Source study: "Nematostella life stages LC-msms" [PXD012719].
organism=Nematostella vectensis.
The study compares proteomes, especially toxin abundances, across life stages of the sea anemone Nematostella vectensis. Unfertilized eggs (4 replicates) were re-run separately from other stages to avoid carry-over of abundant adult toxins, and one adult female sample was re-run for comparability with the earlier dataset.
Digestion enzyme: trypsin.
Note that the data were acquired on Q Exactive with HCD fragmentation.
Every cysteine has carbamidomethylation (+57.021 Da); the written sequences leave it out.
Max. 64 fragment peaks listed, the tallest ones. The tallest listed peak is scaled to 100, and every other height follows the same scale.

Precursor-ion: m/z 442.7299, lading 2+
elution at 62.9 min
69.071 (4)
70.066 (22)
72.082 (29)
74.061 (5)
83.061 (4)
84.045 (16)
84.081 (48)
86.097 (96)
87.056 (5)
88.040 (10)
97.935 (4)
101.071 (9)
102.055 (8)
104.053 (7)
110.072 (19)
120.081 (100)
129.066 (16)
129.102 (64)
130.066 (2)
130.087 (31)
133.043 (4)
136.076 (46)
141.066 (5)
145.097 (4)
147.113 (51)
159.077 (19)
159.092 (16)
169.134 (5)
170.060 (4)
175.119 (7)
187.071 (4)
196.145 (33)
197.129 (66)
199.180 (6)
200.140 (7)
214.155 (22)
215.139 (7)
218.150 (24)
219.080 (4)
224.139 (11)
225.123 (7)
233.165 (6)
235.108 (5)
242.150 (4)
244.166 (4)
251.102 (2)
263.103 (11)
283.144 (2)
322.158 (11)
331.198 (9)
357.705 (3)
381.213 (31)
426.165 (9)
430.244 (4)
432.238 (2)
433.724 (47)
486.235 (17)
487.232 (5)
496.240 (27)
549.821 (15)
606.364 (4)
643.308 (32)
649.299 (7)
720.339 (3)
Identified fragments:
ion	m/z
y1 +K	147.113
y2 +A	218.150
y3 +Y	381.213
y4 +D	496.240
y5 +F	643.308
y5++	322.158
b2 +QI	242.150
y1-H2O	129.102
y1-NH3	130.087
y2-H2O	200.140
b2-H2O	224.139
b2-NH3	225.123
b4-H2O	486.235
b5-H2O	649.299
b6-H2O	720.339
a1	101.071
a2	214.155
precursor-H2O++	433.724
internal-YA	235.108
internal-FD	263.103
internal-FDY	426.165
immonium Q-NH3	84.045
immonium K-NH3	84.081
immonium L/I	86.097
immonium D	88.040
immonium F	120.081
immonium Y	136.076
Peptide matches:
1) QIFDYAK [very high, 99%]
Modifications: none
Molecular formula: C42H61N9O12
Mass error: +1.4 ppm
Share of listed intensity explained: 67%
Bond coverage: 5 of 6
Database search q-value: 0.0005
From protein: FUN14 domain-containing protein 1 (NEMVEDRAFT_v1g247457, A7SUB5)
Position in protein: 130-136
Organism: Nematostella vectensis
Neutral mass: 883.445 Da
Order not fixed by the main ion series: Q1-I2